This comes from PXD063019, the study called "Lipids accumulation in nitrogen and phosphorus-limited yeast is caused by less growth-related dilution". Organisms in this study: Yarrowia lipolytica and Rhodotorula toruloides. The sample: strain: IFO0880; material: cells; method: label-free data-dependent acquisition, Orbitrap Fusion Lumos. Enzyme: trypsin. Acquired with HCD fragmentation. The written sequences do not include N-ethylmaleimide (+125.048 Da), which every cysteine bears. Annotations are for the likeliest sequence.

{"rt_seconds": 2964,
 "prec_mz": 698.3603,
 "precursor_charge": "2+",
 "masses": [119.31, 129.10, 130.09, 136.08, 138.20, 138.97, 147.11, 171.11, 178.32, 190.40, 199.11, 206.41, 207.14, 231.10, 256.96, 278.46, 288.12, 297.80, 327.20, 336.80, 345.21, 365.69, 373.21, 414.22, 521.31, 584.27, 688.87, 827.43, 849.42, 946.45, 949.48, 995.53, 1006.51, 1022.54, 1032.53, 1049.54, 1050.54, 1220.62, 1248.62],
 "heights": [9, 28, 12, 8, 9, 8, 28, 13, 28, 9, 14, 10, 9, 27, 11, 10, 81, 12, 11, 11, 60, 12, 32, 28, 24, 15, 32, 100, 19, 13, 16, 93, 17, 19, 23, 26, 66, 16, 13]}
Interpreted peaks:
ion	m/z
y1	147.11
y3	373.21
y6^2	365.69
y7	827.43
y7^2	414.22
y9	995.53
b2	231.10
b3	288.12
y1-18	129.10
y1-17	130.09
internal-GL	171.11
internal-PPPYE	584.27
Imm-Y	136.08
Likeliest peptide: TEGLPAPPPYEPK (98%)
Modifications: none | Mass error: -1.5 ppm | Explained intensity: 49% | Cleavages seen: 7 of 12 | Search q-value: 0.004 | Precursor neutral mass: 1394.706 Da | Order taken from the database: T1-E2, P5-A6, P8-Y10, E11-P12